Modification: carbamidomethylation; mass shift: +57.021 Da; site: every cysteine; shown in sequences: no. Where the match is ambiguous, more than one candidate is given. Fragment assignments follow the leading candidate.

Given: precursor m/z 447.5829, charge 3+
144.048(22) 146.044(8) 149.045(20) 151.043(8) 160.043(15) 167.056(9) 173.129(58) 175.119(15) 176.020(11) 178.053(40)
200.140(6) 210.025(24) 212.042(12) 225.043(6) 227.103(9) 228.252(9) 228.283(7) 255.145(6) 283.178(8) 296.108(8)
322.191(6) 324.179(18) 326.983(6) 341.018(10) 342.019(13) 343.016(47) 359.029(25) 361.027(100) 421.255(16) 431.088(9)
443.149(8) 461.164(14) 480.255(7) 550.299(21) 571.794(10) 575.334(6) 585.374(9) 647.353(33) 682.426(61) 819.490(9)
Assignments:
- 175.119: y1
- 322.191: y2
- 324.179: y5(2+)
- 421.255: y3
- 480.255: b4
- 550.299: y4
- 575.334: b5-H2O
- 647.353: y5
Candidates, best first:
1) LQHTLTPEVFR - 99%
Formula: C61H97N17O17
Calculated mass: 1339.7248 Da
Bond coverage: 6 of 10
Source protein: Aminopeptidase N-like (LOC112465755, A0A6J1R8V3)
Neutral mass: 1339.727 Da
Peptide ends: one end was not made by the enzyme
Residues whose order the peaks leave open: L1-T4, L5-T6

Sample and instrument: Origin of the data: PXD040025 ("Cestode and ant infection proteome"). In terms of species, the sample is from Temnothorax nylanderi. The sample was digested using trypsin. Tandem mass spectra were obtained on Q Exactive HF by means of HCD fragmentation.